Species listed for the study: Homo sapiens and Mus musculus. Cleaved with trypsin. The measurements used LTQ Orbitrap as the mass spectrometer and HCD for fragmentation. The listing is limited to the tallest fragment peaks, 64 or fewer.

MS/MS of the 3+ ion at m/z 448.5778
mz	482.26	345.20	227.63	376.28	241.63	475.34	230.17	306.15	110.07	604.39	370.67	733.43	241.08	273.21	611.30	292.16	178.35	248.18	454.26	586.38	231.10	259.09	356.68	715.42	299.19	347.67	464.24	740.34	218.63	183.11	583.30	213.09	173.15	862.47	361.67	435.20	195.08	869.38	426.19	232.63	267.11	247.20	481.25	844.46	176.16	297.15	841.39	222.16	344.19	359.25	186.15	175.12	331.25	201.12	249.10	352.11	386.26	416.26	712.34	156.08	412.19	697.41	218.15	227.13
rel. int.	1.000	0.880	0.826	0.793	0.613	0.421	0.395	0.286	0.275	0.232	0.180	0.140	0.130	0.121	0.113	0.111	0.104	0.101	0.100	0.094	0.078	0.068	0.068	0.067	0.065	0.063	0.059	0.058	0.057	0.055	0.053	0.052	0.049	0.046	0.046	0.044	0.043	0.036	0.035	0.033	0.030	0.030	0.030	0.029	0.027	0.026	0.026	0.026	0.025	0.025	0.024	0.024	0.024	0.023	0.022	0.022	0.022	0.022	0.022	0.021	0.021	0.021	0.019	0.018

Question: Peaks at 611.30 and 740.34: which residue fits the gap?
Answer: The interval measures 129.04 and matches glutamate (E), residue mass 129.04.

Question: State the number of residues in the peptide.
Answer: 7 residues long.

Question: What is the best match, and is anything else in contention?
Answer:
  (tmt)-M(ox)SFEDIK(tmt) (85%)
  something unlisted (15%)

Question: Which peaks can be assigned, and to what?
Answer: 230.17 cleaved tag, 359.25 y1-NH3+, 376.28 y1+, 464.24 b2+, 583.30 a3+, 586.38 y3-H2O+, 604.39 y3+, 611.30 b3+, 715.42 y4-H2O+, 733.43 y4+, 740.34 b4+

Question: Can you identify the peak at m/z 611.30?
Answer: m/z 611.30 = b3+; the first 3 residues (MSF), charge 1+.

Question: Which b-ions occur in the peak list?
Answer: b2, b3 and b4.